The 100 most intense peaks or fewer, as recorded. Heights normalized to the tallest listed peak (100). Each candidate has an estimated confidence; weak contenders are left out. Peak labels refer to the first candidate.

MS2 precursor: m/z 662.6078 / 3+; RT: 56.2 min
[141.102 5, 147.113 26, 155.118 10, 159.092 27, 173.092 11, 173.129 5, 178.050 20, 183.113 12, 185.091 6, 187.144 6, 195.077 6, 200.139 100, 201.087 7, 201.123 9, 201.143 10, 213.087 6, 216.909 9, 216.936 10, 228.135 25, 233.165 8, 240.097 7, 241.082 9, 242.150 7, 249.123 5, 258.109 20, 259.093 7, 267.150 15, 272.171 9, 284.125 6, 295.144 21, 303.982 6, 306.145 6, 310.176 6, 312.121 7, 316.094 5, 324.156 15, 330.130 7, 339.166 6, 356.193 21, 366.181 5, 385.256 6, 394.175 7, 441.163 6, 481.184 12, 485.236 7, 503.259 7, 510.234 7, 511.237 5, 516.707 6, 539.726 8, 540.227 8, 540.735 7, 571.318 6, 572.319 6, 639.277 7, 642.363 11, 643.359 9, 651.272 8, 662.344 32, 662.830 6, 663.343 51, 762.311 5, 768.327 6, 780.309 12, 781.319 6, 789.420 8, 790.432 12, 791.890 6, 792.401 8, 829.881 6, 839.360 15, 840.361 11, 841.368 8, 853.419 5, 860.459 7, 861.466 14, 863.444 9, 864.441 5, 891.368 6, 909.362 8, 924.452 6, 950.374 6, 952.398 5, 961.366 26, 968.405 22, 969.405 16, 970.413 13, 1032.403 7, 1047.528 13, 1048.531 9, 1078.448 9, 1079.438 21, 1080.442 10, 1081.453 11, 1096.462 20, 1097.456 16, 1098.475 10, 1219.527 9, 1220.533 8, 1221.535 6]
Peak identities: 147.113 -> y1, 159.092 -> imm W, 249.123 -> a2, 394.175 -> y3, 651.272 -> y5, 762.311 -> y6-H2O, 780.309 -> y6, 781.319 -> y6 isotope, 891.368 -> b7, 909.362 -> y7
ID: FEQEVEEWEEEQSC(+57.02)K
Confidence: 90%
Molecular formula: C84H120N20O34S
Mass error: +1.0 ppm
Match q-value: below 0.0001
Source protein: Ubiquitin carboxyl-terminal hydrolase 28 (USP28, A0A3Q1MAA7)
Organism: Bos taurus

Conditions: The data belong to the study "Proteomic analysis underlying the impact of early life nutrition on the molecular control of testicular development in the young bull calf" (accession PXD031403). Organism(s): Bos taurus. Recorded for this sample: material: testes parenchyma. The sample was digested using trypsin. Spectra from Q Exactive, fragmentation method HCD.